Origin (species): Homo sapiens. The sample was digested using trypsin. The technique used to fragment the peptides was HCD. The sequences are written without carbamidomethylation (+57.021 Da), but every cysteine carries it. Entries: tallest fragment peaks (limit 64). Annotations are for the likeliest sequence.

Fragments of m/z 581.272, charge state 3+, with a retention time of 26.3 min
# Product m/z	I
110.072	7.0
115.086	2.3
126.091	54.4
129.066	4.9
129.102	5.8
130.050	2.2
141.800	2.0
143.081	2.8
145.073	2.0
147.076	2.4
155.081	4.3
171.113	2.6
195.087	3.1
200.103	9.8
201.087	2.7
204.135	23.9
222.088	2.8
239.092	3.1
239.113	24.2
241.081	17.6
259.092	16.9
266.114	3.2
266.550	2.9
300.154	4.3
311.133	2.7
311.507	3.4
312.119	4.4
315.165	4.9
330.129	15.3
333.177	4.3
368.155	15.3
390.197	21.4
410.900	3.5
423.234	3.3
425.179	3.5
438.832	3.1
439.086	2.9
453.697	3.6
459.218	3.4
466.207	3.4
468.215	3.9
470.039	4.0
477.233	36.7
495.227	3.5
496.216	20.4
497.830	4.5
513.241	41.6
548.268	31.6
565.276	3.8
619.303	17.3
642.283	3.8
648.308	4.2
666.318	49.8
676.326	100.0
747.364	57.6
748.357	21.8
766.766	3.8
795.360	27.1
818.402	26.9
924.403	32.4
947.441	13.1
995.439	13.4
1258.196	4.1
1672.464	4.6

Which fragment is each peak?
y8: 676.33
y9: 747.36
immonium K(ac)-17: 126.09
b6: 666.32
y5: 477.23
b8: 924.40
y6: 548.27
b7: 795.36
y10: 818.40
b2: 239.11
y2: 204.14
y4: 390.20
b5: 496.22
internal EE-18: 241.08
y7: 619.30
internal EE: 259.09
b3: 368.16
internal EEA: 330.13
b9: 995.44
y11: 947.44
internal AAG: 200.10
immonium H: 110.07
y1-18: 129.10
internal GA: 129.07
y3-18: 315.17
internal EEA-18: 312.12
y3: 333.18
internal K[Acetyl]E: 300.15
b6-18: 648.31
b8-18(2+): 453.70
b4: 425.18
y5-18: 459.22
internal AA: 143.08
internal EA: 201.09
internal AA-28: 115.09

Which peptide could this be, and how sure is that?
1. THEGAK[Acetyl]EEAAGAASGEGK: 99%